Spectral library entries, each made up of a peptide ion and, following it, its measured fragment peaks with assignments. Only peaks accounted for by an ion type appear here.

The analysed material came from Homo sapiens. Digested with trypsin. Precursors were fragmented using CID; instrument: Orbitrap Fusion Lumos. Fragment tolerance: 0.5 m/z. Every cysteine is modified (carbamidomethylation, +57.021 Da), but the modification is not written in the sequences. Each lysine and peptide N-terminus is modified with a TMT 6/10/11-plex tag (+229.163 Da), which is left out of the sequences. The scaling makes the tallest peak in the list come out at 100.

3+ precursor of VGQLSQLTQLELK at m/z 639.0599
329.34;2.7 "b1"
376.36;81.1 "y1"
377.26;3.2 "y1+i"
412.78;3.5 "b6-H2O²⁺"
471.41;6.4 "y2-H2O"
478.39;25.4 "b7²⁺"
480.81;2.8 "y6²⁺"
489.43;63.1 "y2"
490.39;3.9 "y2+i"
514.44;4.4 "b3"
519.93;39.4 "b8-H2O²⁺"
528.82;35.1 "b8²⁺"
537.45;2.8 "y7²⁺"
583.97;19.1 "b9-H2O²⁺"
592.89;18.9 "b9²⁺"
600.50;10.7 "y3-H2O"
618.50;69.8 "y3"
619.50;6.3 "y3+i"
627.42;25.7 "b4"
649.54;84.9 "b10²⁺"
705.15;11.0 "b11-H2O²⁺"
713.96;100.0 "b11²⁺"
731.54;24.0 "y4"
732.47;3.6 "y4+i"
770.61;83.7 "b12²⁺"
841.62;2.3 "y5-H2O"
842.56;15.1 "b6"
843.60;1.8 "b6+i"
859.67;7.9 "y5"
955.67;17.1 "b7"
956.68;1.8 "b7+i"
960.69;3.6 "y6"
1056.71;10.7 "b8"
1057.62;1.8 "b8+i"
1184.74;9.8 "b9"
Confidence in the match: confident